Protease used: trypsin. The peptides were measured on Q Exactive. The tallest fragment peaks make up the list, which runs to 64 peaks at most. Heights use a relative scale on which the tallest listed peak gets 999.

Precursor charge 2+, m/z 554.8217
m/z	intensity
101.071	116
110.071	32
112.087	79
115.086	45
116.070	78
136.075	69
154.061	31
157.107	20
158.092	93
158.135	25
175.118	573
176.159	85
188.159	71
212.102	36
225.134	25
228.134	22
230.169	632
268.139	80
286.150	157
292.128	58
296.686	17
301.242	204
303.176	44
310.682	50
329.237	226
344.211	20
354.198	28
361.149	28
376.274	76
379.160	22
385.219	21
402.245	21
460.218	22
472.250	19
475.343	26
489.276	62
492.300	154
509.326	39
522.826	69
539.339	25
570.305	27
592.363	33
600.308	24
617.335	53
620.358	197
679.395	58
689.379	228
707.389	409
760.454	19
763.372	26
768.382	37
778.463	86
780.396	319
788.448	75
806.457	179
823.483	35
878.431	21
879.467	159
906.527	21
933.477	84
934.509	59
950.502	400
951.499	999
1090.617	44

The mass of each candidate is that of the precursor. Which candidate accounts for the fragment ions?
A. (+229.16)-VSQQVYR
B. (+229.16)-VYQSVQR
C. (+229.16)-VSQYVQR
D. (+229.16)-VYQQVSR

Option: B; peptide: (+229.16)-VYQSVQR.

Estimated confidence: 0.99
Peak identities:
230.169,intact tag
175.118,y1
707.389,b4
780.396,y6
689.379,b4-H2O
329.237,b1
301.242,a1
620.358,b3
806.457,b5
286.150,y2-NH3
492.300,b2
101.071,imm(Q)
158.092,y1-NH3
778.463,a5
112.087,imm(R-NH3)
788.448,b5-H2O
136.075,imm(Y)
489.276,y4
934.509,b6
292.128,int(YQ)
679.395,a4
617.335,y5
303.176,y2
592.363,a3
361.149,int(YQS-H2O)
763.372,y6-NH3
600.308,y5-NH3
228.134,int(VQ)
379.160,int(YQS)
906.527,a6
402.245,y3
385.219,y3-NH3
157.107,y1-H2O
472.250,y4-NH3